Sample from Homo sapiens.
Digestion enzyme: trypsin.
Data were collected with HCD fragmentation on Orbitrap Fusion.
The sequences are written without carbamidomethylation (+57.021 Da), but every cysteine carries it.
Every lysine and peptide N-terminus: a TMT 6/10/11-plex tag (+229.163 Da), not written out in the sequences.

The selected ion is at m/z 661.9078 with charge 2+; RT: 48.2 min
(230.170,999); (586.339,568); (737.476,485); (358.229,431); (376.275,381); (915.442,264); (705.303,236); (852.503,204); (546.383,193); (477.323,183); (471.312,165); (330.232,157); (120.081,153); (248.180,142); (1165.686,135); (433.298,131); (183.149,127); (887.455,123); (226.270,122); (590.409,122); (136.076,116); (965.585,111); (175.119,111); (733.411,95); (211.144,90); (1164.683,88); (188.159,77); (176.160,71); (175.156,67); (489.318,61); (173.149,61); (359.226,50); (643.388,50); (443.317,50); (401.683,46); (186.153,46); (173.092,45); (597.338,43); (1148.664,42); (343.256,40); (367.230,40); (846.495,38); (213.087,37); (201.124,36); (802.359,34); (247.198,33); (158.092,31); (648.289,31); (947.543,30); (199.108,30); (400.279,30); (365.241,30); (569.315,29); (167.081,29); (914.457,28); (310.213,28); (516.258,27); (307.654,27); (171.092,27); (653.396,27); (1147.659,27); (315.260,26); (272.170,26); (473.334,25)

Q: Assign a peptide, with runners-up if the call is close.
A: QLN[Deamidated]FLTK
Posterior probability: 99%

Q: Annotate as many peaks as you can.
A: 120.081 (Imm-F), 230.170 (intact tag), 330.232 (a1), 358.229 (b1), 376.275 (y1), 443.317 (a2), 471.312 (b2), 477.323 (y2), 569.315 (b3-NH3), 586.339 (b3), 590.409 (y3), 653.396 (parent-NH3 2+), 733.411 (b4), 737.476 (y4), 846.495 (b5), 852.503 (y5), 947.543 (b6), 965.585 (y6)

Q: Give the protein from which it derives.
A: Scaffold protein ILK (ILK, Q13418), residues 192 to 198.

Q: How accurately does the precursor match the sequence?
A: Expected m/z 661.9078; deviation -0.1 ppm.